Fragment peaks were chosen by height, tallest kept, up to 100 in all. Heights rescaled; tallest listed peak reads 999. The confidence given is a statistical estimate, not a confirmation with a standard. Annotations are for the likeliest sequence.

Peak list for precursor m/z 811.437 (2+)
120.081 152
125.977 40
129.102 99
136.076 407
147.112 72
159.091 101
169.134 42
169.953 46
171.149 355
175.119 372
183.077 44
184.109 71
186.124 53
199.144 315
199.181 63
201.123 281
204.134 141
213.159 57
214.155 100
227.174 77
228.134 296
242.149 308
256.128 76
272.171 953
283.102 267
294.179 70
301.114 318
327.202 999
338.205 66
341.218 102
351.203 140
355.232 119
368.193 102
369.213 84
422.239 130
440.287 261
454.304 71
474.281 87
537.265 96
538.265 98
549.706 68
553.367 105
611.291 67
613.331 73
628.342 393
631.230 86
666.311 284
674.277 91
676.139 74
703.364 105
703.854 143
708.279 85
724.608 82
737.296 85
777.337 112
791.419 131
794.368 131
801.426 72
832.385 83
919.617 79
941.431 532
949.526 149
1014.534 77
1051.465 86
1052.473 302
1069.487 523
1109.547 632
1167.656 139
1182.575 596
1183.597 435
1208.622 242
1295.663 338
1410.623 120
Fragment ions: 147.11: y1+ +K, 204.13: y2+ +G, 351.20: y3+ +F, 422.24: y4+ +A, 537.27: y5+ +D, 666.31: y6+ +E, 794.37: y7+ +Q, 941.43: y8+ +F, 1069.49: y9+ +Q, 1182.58: y10+ +L, 1295.66: y11+ +L, 199.14: b2+ +VV, 327.20: b3+ +Q, 440.29: b4+ +L, 553.37: b5+ +L, 129.10: y1-H2O+, 186.12: y2-H2O+, 777.34: y7-NH3+, 1052.47: y9-NH3+, 703.36: y12-H2O++, 703.85: y12-NH3++, 1183.60: b10-NH3+, 171.15: a2+, 199.18: int(LL-CO), 214.16: int(QL-CO), 227.17: int(LL), 228.13: int(VQ), 242.15: int(QL), 341.22: int(VQL), 355.23: int(QLL), 454.30: int(VQLL), 120.08: Imm-F
Peptide: VVQLLQFQEDAFGK
Reliability: 90%
Alternatives: none
Modified residues: none | Chemical formula: C75H116N18O22 | Bond coverage: 12 of 13 | Protein match: SWI/SNF complex subunit SMARCC1 (SMARCC1, Q92922) | Location: 81-94 | Species: Homo sapiens | Neutral mass: 1620.859 Da | Order not fixed by the main ion series: none

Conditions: Taxonomy: Homo sapiens. Recorded for this sample: strain: K562; treatment: none (nuclear proteome); extract: nuclear extract, FASP digest; method: label-free, SAX fractionation; fraction: SAX pH 6. Fragmentation used: HCD.